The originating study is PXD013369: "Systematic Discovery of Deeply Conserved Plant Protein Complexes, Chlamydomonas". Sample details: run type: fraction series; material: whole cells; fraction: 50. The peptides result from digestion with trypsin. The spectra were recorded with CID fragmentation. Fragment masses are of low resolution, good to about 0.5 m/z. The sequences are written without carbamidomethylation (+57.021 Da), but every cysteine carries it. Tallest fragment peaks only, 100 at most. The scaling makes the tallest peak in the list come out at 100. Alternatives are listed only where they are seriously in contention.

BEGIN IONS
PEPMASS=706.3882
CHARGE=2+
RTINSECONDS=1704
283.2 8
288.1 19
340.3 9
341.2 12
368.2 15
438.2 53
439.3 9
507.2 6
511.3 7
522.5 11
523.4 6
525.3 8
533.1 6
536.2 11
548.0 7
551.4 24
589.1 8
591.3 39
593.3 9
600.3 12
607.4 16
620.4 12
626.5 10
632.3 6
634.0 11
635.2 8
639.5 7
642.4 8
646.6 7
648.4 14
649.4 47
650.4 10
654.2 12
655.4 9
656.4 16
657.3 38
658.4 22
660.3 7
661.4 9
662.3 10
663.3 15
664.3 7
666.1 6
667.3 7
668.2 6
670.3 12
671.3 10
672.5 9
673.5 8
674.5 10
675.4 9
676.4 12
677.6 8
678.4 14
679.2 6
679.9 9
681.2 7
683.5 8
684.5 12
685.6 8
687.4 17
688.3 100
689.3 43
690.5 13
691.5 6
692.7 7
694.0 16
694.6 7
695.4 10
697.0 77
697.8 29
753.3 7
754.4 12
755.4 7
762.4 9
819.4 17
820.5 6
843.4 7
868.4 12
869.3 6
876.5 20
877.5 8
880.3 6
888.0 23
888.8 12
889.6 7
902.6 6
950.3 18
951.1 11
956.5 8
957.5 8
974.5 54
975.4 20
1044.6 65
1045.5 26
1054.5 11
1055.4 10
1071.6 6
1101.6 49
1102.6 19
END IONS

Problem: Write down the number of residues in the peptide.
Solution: It has 17 residues.

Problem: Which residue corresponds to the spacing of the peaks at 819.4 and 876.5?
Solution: The separation is 57.1, consistent with glycine (G) at residue mass 57.0.

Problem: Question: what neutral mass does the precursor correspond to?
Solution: It comes to 1410.762 Da, via (m/z − 1.00728) × 2.

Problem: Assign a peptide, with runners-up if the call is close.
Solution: GGPVGPAGGGGPLPPPK
Confidence: 99%

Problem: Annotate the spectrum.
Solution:
* 697.0 = precursor-18^2
* 1044.6 = y12
* 974.5 = b13
* 438.2 = y4
* 1101.6 = y13
* 649.4 = y15^2
* 1045.5 = y12 M+1
* 551.4 = y5
* 876.5 = y10
* 975.4 = b13 M+1
* 1102.6 = y13 M+1
* 687.4 = y7-18
* 819.4 = y9
* 368.2 = b5
* 648.4 = y6
* 341.2 = y3
* 536.2 = b7
* 593.3 = b8
* 340.3 = a5
* 439.3 = y4 M+1
* 762.4 = y8
* 956.5 = b13-18
* 877.5 = y10 M+1
* 283.2 = a4
* 843.4 = b12-18
* 1071.6 = b14
* 632.3 = b9-18
* 820.5 = y9 M+1

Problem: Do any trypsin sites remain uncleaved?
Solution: No, none.

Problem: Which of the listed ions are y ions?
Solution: y3, y4, y5, y6, y8, y9, y10, y12, y13 and y15.

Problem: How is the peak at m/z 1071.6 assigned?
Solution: Peak m/z 1071.6 -> b14: the first 14 residues (GGPVGPAGGGGPLP), charge 1+.